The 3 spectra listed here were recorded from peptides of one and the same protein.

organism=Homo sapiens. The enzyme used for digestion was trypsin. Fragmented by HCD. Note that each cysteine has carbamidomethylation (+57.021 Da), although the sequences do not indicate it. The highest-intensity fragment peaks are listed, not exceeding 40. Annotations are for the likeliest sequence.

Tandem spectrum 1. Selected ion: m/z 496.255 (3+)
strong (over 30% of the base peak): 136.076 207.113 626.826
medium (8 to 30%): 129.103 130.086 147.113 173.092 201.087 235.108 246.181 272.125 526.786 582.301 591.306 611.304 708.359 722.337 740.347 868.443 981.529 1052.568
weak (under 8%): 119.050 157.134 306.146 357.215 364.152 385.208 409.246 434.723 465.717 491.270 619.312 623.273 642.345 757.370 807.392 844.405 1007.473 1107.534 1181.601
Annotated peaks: y1 at 147.113; y2 at 246.181; y3 at 409.246; y5 at 611.304; y6 at 740.347; y7 at 868.443; y7++ at 434.723; y8 at 981.529; y8++ at 491.270; y9 at 1052.568; y9++ at 526.786; y10 at 1181.601; y10++ at 591.306; y11++ at 626.826; y12++ at 708.359; b2 at 235.108; b3 at 306.146; b6 at 619.312; y1-H2O at 129.103; y1-NH3 at 130.086; y6-H2O at 722.337; y10-H2O++ at 582.301; a2 at 207.113; int AE-CO at 173.092; int AE at 201.087; int AEA at 272.125; int YAE at 364.152; int AEAL at 385.208; imm(Y) at 136.076
Hits:
* AYAEALKEN(+0.98)SYVK [0.99]

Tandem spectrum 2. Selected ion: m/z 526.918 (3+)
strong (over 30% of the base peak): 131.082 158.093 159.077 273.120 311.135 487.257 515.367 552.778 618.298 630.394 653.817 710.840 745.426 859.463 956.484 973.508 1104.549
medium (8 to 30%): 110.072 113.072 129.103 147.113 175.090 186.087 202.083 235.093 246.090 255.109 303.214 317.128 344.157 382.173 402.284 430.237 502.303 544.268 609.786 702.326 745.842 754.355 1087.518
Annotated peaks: y1 at 147.113; y2 at 303.214; y3 at 402.284; y4 at 515.367; y5 at 630.394; y6 at 745.426; y7 at 859.463; y7++ at 430.237; y8 at 973.508; y8++ at 487.257; y9 at 1104.549; y9++ at 552.778; y10++ at 618.298; y11++ at 653.817; y12++ at 710.840; y13++ at 754.355; b2 at 159.077; b3 at 273.120; b4 at 344.157; y1-H2O at 129.103; y8-NH3 at 956.484; y9-NH3 at 1087.518; y9-NH3++ at 544.268; y10-NH3++ at 609.786; y12-NH3++ at 702.326; y13-NH3++ at 745.842; b3-H2O at 255.109; a2 at 131.082; int NA-CO at 158.093; int NA at 186.087; int SN at 202.083; int MN at 246.090; int NAM at 317.128
Hits:
* ASNAMMNNN(+0.98)DLVRK [0.98]

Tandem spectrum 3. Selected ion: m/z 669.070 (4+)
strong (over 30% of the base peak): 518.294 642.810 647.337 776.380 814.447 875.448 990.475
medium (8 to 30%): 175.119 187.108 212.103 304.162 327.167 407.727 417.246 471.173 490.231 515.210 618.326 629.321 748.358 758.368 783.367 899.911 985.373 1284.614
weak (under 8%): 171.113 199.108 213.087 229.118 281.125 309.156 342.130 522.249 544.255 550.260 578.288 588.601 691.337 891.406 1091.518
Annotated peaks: y1 at 175.119; y2 at 304.162; y3 at 417.246; y4 at 518.294; y5 at 647.337; y6 at 776.380; y7 at 875.448; y8 at 990.475; y9 at 1091.518; b2 at 199.108; b3 at 327.167; b4 at 490.231; b5 at 618.326; b7 at 814.447; b7++ at 407.727; b10++ at 578.288; b11 at 1284.614; b11++ at 642.810; b12++ at 691.337; b13++ at 748.358; b16++ at 899.911; y5-H2O at 629.321; y6-H2O at 758.368; b3-H2O at 309.156; b14-NH3++ at 783.367; b16-NH3++ at 891.406; a2 at 171.113; int PN at 212.103; int PD at 213.087; int VE at 229.118; int PDE at 342.130; int PDEE at 471.173; int PNSTD at 515.210
Hits:
* PTQYKPVPDEEPNSTDVEETLER [0.99]

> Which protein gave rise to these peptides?
Tropomodulin-1 (TMOD1, P28289).

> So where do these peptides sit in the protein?
PTQYKPVPDEEPNSTDVEETLER (167-189), AYAEALKENSYVK (215-227), ASNAMMNNNDLVRK (328-341).

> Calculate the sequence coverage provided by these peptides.
Out of 359 residues, 50; that is 14%.